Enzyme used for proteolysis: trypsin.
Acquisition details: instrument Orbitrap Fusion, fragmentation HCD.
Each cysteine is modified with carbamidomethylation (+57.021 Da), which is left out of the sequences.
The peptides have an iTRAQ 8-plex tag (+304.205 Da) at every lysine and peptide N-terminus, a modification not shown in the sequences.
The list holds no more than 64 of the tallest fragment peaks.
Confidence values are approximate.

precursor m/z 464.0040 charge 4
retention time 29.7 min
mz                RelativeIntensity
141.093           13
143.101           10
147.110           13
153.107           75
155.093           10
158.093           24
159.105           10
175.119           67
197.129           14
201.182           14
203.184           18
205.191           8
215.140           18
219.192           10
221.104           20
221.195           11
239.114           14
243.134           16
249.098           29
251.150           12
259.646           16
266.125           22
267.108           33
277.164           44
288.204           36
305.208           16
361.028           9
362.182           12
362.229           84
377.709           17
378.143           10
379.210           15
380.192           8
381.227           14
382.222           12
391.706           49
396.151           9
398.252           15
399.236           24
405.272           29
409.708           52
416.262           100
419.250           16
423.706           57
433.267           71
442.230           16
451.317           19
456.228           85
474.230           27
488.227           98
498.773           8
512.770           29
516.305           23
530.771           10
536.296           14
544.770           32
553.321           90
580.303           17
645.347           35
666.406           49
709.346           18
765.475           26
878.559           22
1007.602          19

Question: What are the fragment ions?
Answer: y1-NH3 (158.093), y1 (175.119), internal EL-CO (215.140), internal EH-CO (239.114), internal EL (243.134), internal EH-H2O (249.098), internal LH (251.150), internal HQ (266.125), internal EH (267.108), y4^2+ (277.164), y2 (288.204), internal HEL-H2O (362.182), internal EHE-H2O (378.143), internal LHQ (379.210), internal HEL (380.192), y9^3+ (382.222), internal EHE (396.151), y3-H2O (398.252), y3-NH3 (399.236), y3 (416.262), b5^2+ (423.706), b2 (433.267), b6^2+ (488.227), y4-NH3 (536.296), b7^2+ (544.770), y4 (553.321), b3 (580.303), y5 (666.406), b4 (709.346), y6 (765.475), y7 (878.559), y8 (1007.602)

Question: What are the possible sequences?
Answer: GAM[Oxidation]EHELVLHQLR
Chance of being right: 99%

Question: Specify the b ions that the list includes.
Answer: b2, b3, b4, b5, b6 and b7.

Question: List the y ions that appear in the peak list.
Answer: y1, y2, y3, y4, y5, y6, y7, y8 and y9.

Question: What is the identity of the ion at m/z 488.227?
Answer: The peak at m/z 488.227 is b6^2+: the first 6 residues (GAMEHE), charge 2+.